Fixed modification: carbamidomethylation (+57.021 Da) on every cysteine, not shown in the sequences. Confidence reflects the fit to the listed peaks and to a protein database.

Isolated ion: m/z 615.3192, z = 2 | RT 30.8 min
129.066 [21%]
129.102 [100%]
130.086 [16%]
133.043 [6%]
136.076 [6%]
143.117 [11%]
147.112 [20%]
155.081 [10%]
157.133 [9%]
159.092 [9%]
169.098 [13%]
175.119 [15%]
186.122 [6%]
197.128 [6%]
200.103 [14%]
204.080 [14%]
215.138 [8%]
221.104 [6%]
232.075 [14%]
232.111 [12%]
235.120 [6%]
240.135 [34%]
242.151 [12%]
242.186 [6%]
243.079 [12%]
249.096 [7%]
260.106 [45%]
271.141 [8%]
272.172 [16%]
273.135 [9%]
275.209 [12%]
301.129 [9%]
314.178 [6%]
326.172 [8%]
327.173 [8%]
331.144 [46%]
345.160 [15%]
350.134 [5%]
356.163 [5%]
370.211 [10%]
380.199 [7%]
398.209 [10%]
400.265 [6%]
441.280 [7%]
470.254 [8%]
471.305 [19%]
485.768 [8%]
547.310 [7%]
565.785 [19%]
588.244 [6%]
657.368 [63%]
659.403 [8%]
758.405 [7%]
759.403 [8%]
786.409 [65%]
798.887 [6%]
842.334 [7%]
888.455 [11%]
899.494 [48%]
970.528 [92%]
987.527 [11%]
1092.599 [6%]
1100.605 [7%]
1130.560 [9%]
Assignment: VCALEGEAKPR, probability 0.99
Theoretical neutral mass: 1228.6234 Da
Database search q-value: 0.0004
Protein match: Regulator of nucleoside diphosphate kinase (rnk, Q1LHP9)
Species: Cupriavidus metallidurans
Observed mass: 1228.624 Da
Order not shown by the fragments: G6-E7
Fragment assignments: 133.04 [imm. C(cam)], 175.12 [y1+], 204.08 [int(CA-CO)], 232.08 [int(CA)], 232.11 [a2+], 260.11 [b2+], 272.17 [y2+], 331.14 [b3+], 345.16 [int(CAL)], 400.27 [y3+], 471.31 [y4+], 485.77 [y9++], 565.79 [y10++], 657.37 [y6+], 786.41 [y7+], 899.49 [y8+], 970.53 [y9+], 1130.56 [y10+]

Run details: The sample derives from Cupriavidus metallidurans CH34. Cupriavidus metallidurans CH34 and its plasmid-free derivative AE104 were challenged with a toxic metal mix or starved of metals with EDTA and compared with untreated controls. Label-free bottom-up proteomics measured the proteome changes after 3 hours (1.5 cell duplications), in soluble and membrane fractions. Ultrasonication, ultracentrifugation into soluble and membrane fractions, SP3 digestion with trypsin/Lys-C, C18 cleanup; 180 min nanoLC gradient, Orbitrap Exploris 480 with FAIMS, label-free. Sample details: medium: Tris-buffered mineral salt medium with sodium gluconate. Peptides were produced with trypsin as the protease. Peptides were fragmented with HCD and the spectra were recorded on Orbitrap Exploris 480.